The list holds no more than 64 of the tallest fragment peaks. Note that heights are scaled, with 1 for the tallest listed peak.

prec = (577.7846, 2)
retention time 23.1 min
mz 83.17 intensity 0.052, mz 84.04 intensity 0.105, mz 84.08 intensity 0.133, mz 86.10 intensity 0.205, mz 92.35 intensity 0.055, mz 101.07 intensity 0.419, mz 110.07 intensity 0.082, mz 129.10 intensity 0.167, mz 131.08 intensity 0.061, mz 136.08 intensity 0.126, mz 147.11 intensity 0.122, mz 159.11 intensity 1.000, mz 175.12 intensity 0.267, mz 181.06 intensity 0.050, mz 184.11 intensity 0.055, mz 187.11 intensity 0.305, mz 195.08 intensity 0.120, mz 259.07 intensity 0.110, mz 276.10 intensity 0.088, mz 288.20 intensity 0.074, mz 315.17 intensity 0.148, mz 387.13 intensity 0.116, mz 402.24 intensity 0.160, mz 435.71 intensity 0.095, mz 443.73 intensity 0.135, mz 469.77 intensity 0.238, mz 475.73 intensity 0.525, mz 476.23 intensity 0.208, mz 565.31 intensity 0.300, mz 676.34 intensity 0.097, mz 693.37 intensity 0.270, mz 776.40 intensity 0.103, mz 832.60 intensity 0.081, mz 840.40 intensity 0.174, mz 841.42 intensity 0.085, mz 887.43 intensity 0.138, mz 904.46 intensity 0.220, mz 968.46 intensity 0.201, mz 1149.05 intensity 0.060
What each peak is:
ion	m/z
a2	159.11
Q immonium	101.07
b2	187.11
y4	565.31
y5	693.37
y1	175.12
y7-CH4SO	904.46
L/I immonium	86.10
y7	968.46
y6	840.40
y3	402.24
b3	315.17
Y immonium	136.08
Q-NH3 immonium	84.04
y6-CH4SO	776.40
y5-NH3	676.34
internal-QM[Oxidation]	276.10
y2	288.20
First choice: SVQM[Oxidation]QYNLR
Confidence: firm, 99%
Not ruled out: -
Modified residues: oxidation on M4; Chemical formula: C48H79N15O16S; Monoisotopic mass: 1153.5550 Da; Precursor mass error: -0.3 ppm; Matched intensity: 61%; Cleavages seen: 7 of 8; Protein's organism: Bos taurus; Neutral mass: 1153.555 Da

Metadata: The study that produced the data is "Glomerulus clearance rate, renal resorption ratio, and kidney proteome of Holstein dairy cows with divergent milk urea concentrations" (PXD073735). Source organism: Bos taurus. Sample details: strain: German Holstein; material: kidney cortex and medulla; medium: total mixed ration, 15% crude protein. For digestion, trypsin was used. Source instrument: Q Exactive HF.